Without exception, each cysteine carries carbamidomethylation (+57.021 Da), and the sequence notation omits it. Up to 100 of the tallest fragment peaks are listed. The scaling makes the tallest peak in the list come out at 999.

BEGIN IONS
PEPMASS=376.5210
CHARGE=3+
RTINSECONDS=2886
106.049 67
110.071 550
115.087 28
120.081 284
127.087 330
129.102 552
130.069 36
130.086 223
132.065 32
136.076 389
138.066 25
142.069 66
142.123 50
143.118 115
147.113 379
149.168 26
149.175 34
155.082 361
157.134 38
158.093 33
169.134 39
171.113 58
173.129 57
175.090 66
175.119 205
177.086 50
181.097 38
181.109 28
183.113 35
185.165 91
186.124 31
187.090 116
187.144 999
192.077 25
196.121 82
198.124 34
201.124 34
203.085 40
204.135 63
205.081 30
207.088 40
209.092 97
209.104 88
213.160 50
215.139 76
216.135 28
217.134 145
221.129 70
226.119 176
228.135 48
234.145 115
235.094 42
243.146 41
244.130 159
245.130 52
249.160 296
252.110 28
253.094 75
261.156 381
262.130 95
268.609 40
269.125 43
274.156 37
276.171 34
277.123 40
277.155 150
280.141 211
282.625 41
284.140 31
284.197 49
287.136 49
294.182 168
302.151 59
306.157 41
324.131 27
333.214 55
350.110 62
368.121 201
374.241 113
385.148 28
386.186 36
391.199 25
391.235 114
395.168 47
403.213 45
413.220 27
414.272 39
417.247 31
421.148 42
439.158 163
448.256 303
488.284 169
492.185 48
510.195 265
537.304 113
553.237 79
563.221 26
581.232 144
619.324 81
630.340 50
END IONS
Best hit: AAHN[Deamidated]DAVGPFK
Assignment confidence: confident, 98%
Precursor mass error: +0.4 ppm
Matched intensity: 38%
Bonds covered: 8 of 10
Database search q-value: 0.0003
Stretches of unproven order: A1-H3
Matched peaks:
129.10 → y1-H2O
110.07 → imm(H)
147.11 → y1
448.26 → y4
120.08 → imm(F)
510.20 → b5
130.09 → y1-NH3
280.14 → b3
368.12 → int HN[Deamidated]D
294.18 → y2
439.16 → int AHN[Deamidated]D
277.16 → y2-NH3
581.23 → b6
391.24 → y3
262.13 → b3-H2O
196.12 → y3 2+
553.24 → a6
302.15 → int GPF
228.14 → int AVG
492.19 → b5-H2O
395.17 → b4
276.17 → y2-H2O
115.09 → a2
324.13 → int AHN[Deamidated]
563.22 → b6-H2O

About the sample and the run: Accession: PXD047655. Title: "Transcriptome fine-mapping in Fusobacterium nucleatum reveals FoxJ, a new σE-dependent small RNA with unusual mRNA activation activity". The biological source of the sample is Fusobacterium nucleatum subsp. nucleatum ATCC 23726. Protein cleavage by trypsin. Instrument and fragmentation method: Orbitrap Fusion, HCD.